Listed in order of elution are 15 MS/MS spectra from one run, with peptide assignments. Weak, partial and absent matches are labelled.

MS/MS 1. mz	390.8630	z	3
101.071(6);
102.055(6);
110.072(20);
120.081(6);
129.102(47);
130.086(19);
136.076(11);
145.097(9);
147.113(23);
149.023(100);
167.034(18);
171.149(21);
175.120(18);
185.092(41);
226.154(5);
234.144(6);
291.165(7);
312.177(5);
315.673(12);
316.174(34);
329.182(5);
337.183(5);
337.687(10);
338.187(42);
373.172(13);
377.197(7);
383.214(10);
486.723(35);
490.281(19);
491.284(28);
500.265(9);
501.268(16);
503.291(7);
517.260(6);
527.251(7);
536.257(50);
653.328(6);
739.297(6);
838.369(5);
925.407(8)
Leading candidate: VVD[-18.0106]SDRPEGSK - 40% or VVDSD[-18.0106]RPEGSK - 35% or VVDS[-18.0106]DRPEGSK - 15%
Fragment assignments, taking the likeliest candidate: y1 147.113, y2 234.144, y3 291.165, y5 517.260, y6^2+ 337.183, y9^2+ 486.723, y10^2+ 536.257, y1-H2O 129.102, y1-NH3 130.086, y10-H2O^2+ 527.251, a2 171.149, immonium E 102.055

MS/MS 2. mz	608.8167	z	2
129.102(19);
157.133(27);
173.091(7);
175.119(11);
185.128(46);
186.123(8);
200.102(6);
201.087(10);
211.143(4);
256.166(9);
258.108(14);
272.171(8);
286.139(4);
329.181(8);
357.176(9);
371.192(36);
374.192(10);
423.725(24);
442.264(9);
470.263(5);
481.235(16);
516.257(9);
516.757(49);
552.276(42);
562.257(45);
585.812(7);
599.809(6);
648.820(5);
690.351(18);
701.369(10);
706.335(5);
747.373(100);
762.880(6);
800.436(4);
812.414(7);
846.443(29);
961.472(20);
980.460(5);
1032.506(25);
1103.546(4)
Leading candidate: LAADVGKGS[+27.9949]SQR - 45% or LAADVGKGSS[+27.9949]QR - 45%
Taxon: Mus musculus
Fragment assignments, taking the likeliest candidate: y1 175.119, y5 562.257, y6 690.351, y7 747.373, y7^2+ 374.192, y8 846.443, y8^2+ 423.725, y9 961.472, y9^2+ 481.235, y10 1032.506, y10^2+ 516.757, y11 1103.546, y11^2+ 552.276, b2 185.128, b3 256.166, b4 371.192, b5 470.263, a2 157.133, a5 442.264, precursor-H2O^2+ 599.809, int GK 186.123, int AAD 258.108, int ADV 286.139, int AADV 357.176

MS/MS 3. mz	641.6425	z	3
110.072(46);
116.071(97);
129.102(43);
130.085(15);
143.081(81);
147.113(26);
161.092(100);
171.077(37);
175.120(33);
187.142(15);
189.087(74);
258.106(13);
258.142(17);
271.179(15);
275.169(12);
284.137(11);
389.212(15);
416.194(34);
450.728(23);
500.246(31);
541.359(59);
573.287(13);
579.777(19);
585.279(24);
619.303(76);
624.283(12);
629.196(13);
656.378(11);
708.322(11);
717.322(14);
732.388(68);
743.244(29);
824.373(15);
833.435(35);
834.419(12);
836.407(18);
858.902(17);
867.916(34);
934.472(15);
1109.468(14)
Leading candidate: STSTLHTNM[+15.9949]TTLTT[+27.9949]NQK - 50% or STSTLHTNM[+15.9949]TTLT[+27.9949]TNQK - 35%
Fragment assignments, taking the likeliest candidate: y1 147.113, y2 275.169, y3 389.212, y5 619.303, y6 732.388, y7 833.435, y15^2+ 867.916, b2 189.087, y1-H2O 129.102, y1-NH3 130.085, y2-NH3 258.142, y4-H2O 500.246, b2-H2O 171.077, b3-H2O 258.106, a2 161.092, immonium H 110.072

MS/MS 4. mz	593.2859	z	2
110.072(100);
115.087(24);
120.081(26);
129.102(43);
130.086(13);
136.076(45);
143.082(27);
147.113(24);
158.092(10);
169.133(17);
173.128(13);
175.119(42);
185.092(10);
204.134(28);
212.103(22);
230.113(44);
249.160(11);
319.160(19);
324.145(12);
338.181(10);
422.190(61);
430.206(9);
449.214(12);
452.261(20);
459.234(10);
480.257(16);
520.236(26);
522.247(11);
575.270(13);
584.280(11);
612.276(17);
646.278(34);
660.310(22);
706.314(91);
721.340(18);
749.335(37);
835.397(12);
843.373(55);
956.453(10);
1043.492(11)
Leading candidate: AASLHWTS[+27.9949]ER - 55% or AASLHWT[+27.9949]SER - 30%
Taxon: Mus musculus
Fragment assignments, taking the likeliest candidate: y1 175.119, y4 520.236, y5 706.314, y6 843.373, y6^2+ 422.190, y7 956.453, y8 1043.492, y8^2+ 522.247, b2 143.082, b3 230.113, b5 480.257, y1-NH3 158.092, b3-H2O 212.103, a2 115.087, a5 452.261, precursor-H2O^2+ 584.280, int HW 324.145, int SLH 338.181, immonium H 110.072

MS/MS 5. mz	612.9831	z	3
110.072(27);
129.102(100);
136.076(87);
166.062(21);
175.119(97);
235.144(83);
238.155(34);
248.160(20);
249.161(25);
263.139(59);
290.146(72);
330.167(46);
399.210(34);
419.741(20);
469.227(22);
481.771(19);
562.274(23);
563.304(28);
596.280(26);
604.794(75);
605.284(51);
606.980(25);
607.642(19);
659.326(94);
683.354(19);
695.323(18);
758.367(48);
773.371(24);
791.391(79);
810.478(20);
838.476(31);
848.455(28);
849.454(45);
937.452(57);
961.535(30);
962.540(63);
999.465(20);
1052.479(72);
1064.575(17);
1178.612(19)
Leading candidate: [+27.9949]-VKTDRPLPENPYHSR - 75% or VK[+27.9949]TDRPLPENPYHSR - 10%
Taxon: Mus musculus
Fragment assignments, taking the likeliest candidate: y1 175.119, y3 399.210, y4 562.274, y5 659.326, y5^2+ 330.167, y6 773.371, y8 999.465, y11^2+ 683.354, y13^2+ 791.391, b7 838.476, b7^2+ 419.741, b9 1064.575, b10 1178.612, b2-H2O 238.155, a7 810.478, precursor-H2O^3+ 606.980, immonium H 110.072, immonium Y 136.076

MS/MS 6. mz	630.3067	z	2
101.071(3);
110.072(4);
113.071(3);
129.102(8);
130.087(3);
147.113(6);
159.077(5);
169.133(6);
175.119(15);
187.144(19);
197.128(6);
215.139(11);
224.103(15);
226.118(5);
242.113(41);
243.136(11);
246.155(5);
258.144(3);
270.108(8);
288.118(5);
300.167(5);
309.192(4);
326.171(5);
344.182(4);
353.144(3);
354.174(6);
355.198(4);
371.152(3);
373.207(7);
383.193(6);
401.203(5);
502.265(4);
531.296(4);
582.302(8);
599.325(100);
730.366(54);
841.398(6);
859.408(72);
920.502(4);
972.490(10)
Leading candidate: AST[+27.9949]IEMPQQAR - 70% or [+27.9949]-ASTIEMPQQAR - 15% or AS[+27.9949]TIEMPQQAR - 5%
Taxon: Mus musculus
Fragment assignments, taking the likeliest candidate: y1 175.119, y2 246.155, y5 599.325, y5^2+ 300.167, y6 730.366, y7 859.408, y8 972.490, b2 159.077, b3 288.118, b4 401.203, y5-NH3 582.302, y7-H2O 841.398, b3-H2O 270.108, b4-H2O 383.193, a4 373.207, int T[+27.9949]I-CO 215.139, int PQ 226.118, int T[+27.9949]I 243.136, int PQQ 354.174, immonium Q 101.071

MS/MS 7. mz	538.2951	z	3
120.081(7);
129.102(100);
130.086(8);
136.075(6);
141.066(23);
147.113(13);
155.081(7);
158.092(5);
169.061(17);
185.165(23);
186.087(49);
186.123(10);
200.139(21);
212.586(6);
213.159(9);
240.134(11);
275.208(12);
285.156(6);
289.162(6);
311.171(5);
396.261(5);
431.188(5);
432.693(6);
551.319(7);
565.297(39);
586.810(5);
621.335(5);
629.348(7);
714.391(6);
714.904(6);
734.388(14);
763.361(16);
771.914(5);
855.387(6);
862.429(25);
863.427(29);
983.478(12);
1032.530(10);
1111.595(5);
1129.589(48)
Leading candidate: ANVAKPGLVD[-18.0106]DFEKK - 45% or ANVAKPGLVDD[-18.0106]FEKK - 45%
Taxon: Mus musculus
Fragment assignments, taking the likeliest candidate: y1 147.113, y2 275.208, y4 551.319, y6 763.361, y7 862.429, y9 1032.530, y10 1129.589, y10^2+ 565.297, y11^2+ 629.348, b2 186.087, b3 285.156, y1-H2O 129.102, y1-NH3 130.086, b2-NH3 169.061, b7-NH3 621.335, b7-NH3^2+ 311.171, a2 158.092, int PG 155.081, int LV-CO 185.165, int AK 200.139, int LV 213.159, int VAKP 396.261, immonium F 120.081

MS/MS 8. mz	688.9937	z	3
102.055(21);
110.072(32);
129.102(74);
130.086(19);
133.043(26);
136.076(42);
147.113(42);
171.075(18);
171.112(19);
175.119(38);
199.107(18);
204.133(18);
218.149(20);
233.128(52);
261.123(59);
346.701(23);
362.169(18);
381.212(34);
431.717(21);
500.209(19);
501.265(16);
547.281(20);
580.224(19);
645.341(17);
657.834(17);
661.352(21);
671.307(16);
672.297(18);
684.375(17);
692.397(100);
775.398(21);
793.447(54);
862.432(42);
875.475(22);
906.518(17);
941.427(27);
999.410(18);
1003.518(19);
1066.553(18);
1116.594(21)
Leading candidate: KHNNC[+71.0371]MAEC[+57.0215]LTPTIYAK - 35%
Fragment assignments: y1 147.113, y2 218.149, y3 381.212, y6 692.397, y6^2+ 346.701, y7 793.447, y9 1066.553, b8 999.410, b8^2+ 500.209, b9^2+ 580.224, y1-H2O 129.102, y1-NH3 130.086, int TP-CO 171.112, int TP 199.107, immonium E 102.055, immonium H 110.072, immonium C(cam) 133.043, immonium Y 136.076

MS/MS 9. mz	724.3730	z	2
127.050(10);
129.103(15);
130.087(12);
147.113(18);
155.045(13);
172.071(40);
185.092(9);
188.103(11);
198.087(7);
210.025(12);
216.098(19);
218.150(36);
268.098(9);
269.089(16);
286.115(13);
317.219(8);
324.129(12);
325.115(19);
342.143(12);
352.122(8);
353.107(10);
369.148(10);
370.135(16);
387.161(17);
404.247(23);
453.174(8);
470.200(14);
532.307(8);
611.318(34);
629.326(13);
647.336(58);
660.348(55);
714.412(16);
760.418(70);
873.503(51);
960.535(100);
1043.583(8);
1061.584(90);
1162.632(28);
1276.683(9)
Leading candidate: GNNTTSLLS[+27.9949]QSVAK - 90%
Taxon: Mus musculus
Fragment assignments: y1 147.113, y2 218.150, y3 317.219, y4 404.247, y5 532.307, y6 647.336, y7 760.418, y8 873.503, y9 960.535, y10 1061.584, y11 1162.632, y12 1276.683, b2 172.071, b3 286.115, b4 387.161, y1-H2O 129.103, y1-NH3 130.087, y6-H2O 629.326, b2-NH3 155.045, b3-NH3 269.089, b4-H2O 369.148, b4-NH3 370.135, b5-H2O 470.200, int NT-CO 188.103, int NT-H2O 198.087, int NT 216.098

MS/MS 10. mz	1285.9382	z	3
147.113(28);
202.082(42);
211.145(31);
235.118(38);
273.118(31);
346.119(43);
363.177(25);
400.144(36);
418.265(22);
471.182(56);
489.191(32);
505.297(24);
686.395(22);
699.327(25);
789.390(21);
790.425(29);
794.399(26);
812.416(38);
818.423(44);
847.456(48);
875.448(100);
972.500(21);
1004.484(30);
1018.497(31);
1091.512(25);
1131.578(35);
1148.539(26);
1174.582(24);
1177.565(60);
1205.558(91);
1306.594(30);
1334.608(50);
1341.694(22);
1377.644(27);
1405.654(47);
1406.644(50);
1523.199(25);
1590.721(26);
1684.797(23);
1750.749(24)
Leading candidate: SGGASEPLLPHQPSLETQLYC[+57.0215]GQAEGGSEGPS[+27.9949]TSGTLK - 55% or SGGASEPLLPHQPSLETQLYC[+57.0215]GQAEGGSEGPST[+27.9949]SGTLK - 30%
Taxon: Mus musculus
Fragment assignments, taking the likeliest candidate: y1 147.113, y4 418.265, y5 505.297, y8 818.423, y9 875.448, y10 1004.484, y11 1091.512, y12 1148.539, y13 1205.558, y14 1334.608, y17 1590.721, y18 1750.749, b3 202.082, b4 273.118, b6 489.191, b8 699.327, b9 812.416, b12 1174.582, b6-H2O 471.182, b9-H2O 794.399, int PL 211.145, int PH 235.118, int C[+57.0215]GQ 346.119, int PHQ 363.177, int PLLPHQ 686.395

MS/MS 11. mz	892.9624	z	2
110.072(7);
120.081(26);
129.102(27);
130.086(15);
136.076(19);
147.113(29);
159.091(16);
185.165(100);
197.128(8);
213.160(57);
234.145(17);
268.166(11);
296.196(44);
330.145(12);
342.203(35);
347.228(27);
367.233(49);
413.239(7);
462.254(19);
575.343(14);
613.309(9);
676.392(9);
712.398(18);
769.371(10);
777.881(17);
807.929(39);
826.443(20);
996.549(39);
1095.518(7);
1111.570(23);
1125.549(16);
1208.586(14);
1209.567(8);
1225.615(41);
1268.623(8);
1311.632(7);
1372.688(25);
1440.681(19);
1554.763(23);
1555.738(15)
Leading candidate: VIT[+27.9949]AFNDGLNHLDSLK - 80%
Fragment assignments: y1 147.113, y3 347.228, y4 462.254, y5 575.343, y6 712.398, y7 826.443, y9 996.549, y10 1111.570, y11 1225.615, y11^2+ 613.309, y12 1372.688, b2 213.160, b3 342.203, b4 413.239, y1-H2O 129.102, y1-NH3 130.086, y11-NH3 1208.586, y14-H2O 1554.763, y14-NH3 1555.738, y14-H2O^2+ 777.881, a2 185.165, immonium H 110.072, immonium F 120.081

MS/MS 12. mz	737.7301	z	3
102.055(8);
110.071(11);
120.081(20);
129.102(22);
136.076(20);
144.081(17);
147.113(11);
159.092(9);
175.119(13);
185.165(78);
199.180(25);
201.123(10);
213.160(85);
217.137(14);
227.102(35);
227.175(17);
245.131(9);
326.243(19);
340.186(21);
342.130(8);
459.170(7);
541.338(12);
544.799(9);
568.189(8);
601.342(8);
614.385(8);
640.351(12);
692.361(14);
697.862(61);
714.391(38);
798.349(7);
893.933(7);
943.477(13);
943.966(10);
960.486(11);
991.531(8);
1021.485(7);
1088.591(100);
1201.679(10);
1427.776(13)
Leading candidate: VLIVS[+27.9949]EDPELPYMRPPLSK - 85%
Taxon: Mus musculus
Fragment assignments: y1 147.113, y5 541.338, y8 991.531, y9 1088.591, y9^2+ 544.799, y10 1201.679, y10^2+ 601.342, y12 1427.776, y12^2+ 714.391, y15^2+ 893.933, y16^2+ 943.477, b2 213.160, b3 326.243, y1-H2O 129.102, a2 185.165, int LI-CO 199.180, int LS 201.123, int PE 227.102, int LI 227.175, int PEL 340.186, int EDP 342.130, int VS[+27.9949]ED 459.170, immonium E 102.055, immonium Y 136.076

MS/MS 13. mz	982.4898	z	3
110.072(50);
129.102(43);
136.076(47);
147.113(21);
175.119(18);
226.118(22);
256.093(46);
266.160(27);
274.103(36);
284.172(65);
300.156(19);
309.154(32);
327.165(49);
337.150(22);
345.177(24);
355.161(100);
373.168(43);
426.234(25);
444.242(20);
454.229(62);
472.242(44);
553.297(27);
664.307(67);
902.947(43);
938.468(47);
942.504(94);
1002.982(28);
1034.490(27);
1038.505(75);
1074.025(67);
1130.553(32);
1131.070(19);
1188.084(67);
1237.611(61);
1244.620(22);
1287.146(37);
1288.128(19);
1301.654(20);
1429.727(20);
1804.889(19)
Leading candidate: EGSVVVDLAAEAGGNFET[+27.9949]TKPGELYVHK - 40% or EGSVVVDLAAEAGGNFETT[+27.9949]KPGELYVHK - 40%
Taxon: Mus musculus
Fragment assignments, taking the likeliest candidate: y1 147.113, y2 284.172, y8 942.504, y12 1429.727, y16 1804.889, y16^2+ 902.947, y17^2+ 938.468, y18^2+ 1002.982, y19^2+ 1038.505, y20^2+ 1074.025, y21^2+ 1130.553, y22^2+ 1188.084, y23^2+ 1237.611, y24^2+ 1287.146, b3 274.103, b4 373.168, b5 472.242, y1-H2O 129.102, y2-H2O 266.160, b3-H2O 256.093, b4-H2O 355.161, b5-H2O 454.229, b6-H2O 553.297, a4 345.177, a5 444.242, int DLA 300.156, immonium H 110.072, immonium Y 136.076

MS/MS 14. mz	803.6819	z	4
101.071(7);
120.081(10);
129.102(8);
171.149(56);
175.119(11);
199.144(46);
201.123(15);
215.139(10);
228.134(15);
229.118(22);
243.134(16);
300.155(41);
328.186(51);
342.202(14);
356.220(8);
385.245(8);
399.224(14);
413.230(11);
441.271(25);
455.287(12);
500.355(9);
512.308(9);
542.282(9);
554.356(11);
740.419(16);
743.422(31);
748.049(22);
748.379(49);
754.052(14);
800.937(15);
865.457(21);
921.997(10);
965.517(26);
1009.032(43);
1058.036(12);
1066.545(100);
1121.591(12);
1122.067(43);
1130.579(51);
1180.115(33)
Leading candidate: VVELLADIVQN[+0.9840]SSLEDSQIEKERDVILR - 98%
Taxon: Mus musculus
Fragment assignments: y1 175.119, y4 500.355, y12^2+ 743.422, y13^2+ 800.937, y14^2+ 865.457, y15^2+ 921.997, y16^2+ 965.517, y17^2+ 1009.032, y18^2+ 1066.545, y19^2+ 1130.579, y19^3+ 754.052, y20^2+ 1180.115, b2 199.144, b3 328.186, b4 441.271, b5 554.356, b7 740.419, y18-NH3^2+ 1058.036, y19-NH3^2+ 1122.067, a2 171.149, int SL 201.123, int EL-CO 215.139, int VQ 228.134, int VE 229.118, int EL 243.134, int LAD 300.155, int VEL 342.202, int ELL 356.220, int ADIV 399.224, int VELL 455.287, immonium Q 101.071

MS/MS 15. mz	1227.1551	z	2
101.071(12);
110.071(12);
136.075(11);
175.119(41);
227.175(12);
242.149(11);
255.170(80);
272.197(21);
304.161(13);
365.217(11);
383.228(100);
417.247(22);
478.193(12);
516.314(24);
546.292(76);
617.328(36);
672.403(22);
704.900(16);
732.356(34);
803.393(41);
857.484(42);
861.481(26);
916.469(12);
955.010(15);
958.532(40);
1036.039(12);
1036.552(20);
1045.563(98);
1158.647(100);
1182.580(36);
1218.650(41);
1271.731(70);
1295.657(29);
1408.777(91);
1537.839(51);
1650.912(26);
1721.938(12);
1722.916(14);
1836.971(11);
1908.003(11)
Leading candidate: [+27.9949]-LLQYADALEHLLSTGQGVVLER - 90%
Taxon: Mus musculus
Fragment assignments: y1 175.119, y2 304.161, y3 417.247, y4 516.314, y6 672.403, y8 857.484, y9 958.532, y10 1045.563, y11 1158.647, y12 1271.731, y13 1408.777, y13^2+ 704.900, y14 1537.839, y15 1650.912, y16 1721.938, y16^2+ 861.481, y17 1836.971, y18 1908.003, y19^2+ 1036.039, b2 255.170, b3 383.228, b4 546.292, b5 617.328, b6 732.356, b7 803.393, b8 916.469, b10 1182.580, b11 1295.657, b3-H2O 365.217, a2 227.175, precursor-NH3^2+ 1218.650, int LQ 242.149, int QYAD 478.193, immonium Q 101.071, immonium H 110.071, immonium Y 136.075

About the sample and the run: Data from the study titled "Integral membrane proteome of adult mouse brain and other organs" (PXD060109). Sample origin: Mus musculus. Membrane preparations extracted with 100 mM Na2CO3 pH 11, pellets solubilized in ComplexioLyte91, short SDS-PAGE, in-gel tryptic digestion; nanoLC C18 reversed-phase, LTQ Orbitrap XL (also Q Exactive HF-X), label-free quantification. Sample details: genotype: wild type; material: heart; extract: integral membrane fraction (carbonate-extracted); time: adult. Digestion protease: trypsin.